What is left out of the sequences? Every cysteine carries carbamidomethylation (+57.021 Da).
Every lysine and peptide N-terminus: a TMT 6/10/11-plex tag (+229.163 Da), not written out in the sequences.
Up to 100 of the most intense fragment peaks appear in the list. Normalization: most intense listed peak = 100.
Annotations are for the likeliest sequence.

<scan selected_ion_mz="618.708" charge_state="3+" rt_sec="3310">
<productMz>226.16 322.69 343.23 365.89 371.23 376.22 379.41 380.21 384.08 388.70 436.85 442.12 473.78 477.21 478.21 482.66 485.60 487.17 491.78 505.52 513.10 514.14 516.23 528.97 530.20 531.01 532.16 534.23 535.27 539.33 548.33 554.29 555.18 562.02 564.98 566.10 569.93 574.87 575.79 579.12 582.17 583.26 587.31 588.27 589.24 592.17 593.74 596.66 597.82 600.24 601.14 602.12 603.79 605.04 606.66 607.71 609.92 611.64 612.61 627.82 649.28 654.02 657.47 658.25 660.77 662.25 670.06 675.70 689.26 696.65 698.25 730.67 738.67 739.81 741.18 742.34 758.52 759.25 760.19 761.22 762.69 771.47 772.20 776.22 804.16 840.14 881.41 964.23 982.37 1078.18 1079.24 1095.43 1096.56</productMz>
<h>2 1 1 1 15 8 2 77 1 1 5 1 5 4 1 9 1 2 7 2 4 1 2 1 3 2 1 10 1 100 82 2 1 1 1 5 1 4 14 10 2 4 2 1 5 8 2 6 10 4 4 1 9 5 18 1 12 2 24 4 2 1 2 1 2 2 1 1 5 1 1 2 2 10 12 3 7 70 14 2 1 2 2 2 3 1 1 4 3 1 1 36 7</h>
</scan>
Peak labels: 376.22 is y1, 477.21 is y2, 534.23 is y3, 662.25 is y4, 759.25 is y5, 380.21 is y5^2, 487.17 is y7^2, 579.12 is y9^2, 627.82 is y10^2, 513.10 is b3, 600.24 is b4, 982.37 is b8, 491.78 is b8^2, 1095.43 is b9, 548.33 is b9^2, 689.26 is b12^2, 739.81 is b13^2, 741.18 is y5-H2O, 582.17 is b4-H2O, 482.66 is b8-H2O^2, 539.33 is b9-H2O^2, 612.61 is precursor-H2O^3, 478.21 is y2 13C, 514.14 is b3 13C, 535.27 is y3 13C, 760.19 is y5 13C, 1096.56 is b9 13C
Leading candidate: IVASPPSTLPQGTK
Posterior probability: 0.99
Mods: only the fixed ones
Elemental formula: C78[13C]8H146N18[15N]2O24
Intensity explained: 70%
Bonds covered: 10 of 13
Organism: Mus musculus
Measured neutral mass: 1853.102 Da

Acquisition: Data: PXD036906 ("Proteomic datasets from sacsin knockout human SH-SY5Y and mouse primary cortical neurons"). Sample organism: Mus musculus. Protease used: trypsin. The technique used to fragment the peptides was CID. MS2 resolution: low (0.5 m/z tolerance).